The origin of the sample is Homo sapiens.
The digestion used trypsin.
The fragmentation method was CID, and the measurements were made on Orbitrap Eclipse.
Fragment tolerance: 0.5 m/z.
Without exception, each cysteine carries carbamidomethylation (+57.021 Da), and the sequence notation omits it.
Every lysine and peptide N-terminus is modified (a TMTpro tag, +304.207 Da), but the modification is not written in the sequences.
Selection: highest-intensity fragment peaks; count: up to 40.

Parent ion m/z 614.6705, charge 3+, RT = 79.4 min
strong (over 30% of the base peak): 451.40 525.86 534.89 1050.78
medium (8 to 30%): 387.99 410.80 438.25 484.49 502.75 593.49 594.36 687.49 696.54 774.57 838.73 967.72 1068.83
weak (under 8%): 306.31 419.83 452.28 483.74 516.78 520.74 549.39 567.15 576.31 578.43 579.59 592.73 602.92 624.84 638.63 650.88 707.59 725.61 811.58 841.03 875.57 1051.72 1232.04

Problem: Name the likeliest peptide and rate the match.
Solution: VYASLETYCK
Match confidence: 99%

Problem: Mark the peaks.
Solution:
b7-H2O^2 525.86
y1 451.40
b7-H2O 1050.78
b7^2 534.89
y2-H2O 593.49
b6^2 484.49
y3 774.57
b6 967.72
y3^2 387.99
y2-H2O iso1 594.36
y4^2 438.25
b5 838.73
b9-H2O^2 687.49
b9^2 696.54
b5-H2O^2 410.80
y5^2 502.75
b7 1068.83
y7^2 602.92
y2^2 306.31
b8 1232.04
b4-H2O 707.59
b2-H2O 549.39
b4 725.61
b5^2 419.83
y1 iso1 452.28
b7-H2O iso1 1051.72
y4 875.57

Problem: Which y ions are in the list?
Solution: y1, y2, y3, y4, y5 and y7.

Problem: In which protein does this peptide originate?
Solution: Retinoic acid receptor RXR-beta (RXRB, P28702), residues 467 to 476.

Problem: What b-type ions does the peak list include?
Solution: b4, b5, b6, b7, b8 and b9.

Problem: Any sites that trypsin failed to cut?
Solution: Zero.